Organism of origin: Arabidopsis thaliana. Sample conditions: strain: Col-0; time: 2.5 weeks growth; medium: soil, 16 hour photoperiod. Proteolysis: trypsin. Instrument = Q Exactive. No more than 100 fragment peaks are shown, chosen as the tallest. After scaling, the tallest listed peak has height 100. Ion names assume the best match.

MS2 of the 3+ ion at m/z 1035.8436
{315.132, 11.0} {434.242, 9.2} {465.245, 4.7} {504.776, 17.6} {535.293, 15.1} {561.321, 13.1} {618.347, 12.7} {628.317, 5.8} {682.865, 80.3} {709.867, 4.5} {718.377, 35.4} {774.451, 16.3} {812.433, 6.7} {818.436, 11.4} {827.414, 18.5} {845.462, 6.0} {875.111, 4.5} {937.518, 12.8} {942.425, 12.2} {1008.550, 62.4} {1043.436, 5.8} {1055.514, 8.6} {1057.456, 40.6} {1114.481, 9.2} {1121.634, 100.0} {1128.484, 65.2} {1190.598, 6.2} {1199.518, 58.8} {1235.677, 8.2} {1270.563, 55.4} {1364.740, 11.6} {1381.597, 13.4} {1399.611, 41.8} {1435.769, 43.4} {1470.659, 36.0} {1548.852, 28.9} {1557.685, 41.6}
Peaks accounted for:
  315.132 internal NEA
  434.242 y3
  465.245 internal PPGNV
  535.293 y4
  774.451 b8
  937.518 b9
  942.425 y7
  1008.550 b10
  1057.456 y8
  1121.634 b11
  1128.484 y9
  1199.518 y10
  1235.677 b12
  1270.563 y11
  1364.740 b13
  1381.597 y12-H2O
  1399.611 y12
  1435.769 b14
  1470.659 y13
  1548.852 b15
  1557.685 y14
Match: VPIPPGNVYAINEALSAEAAADDYETC[Propionamide]LK (0.70)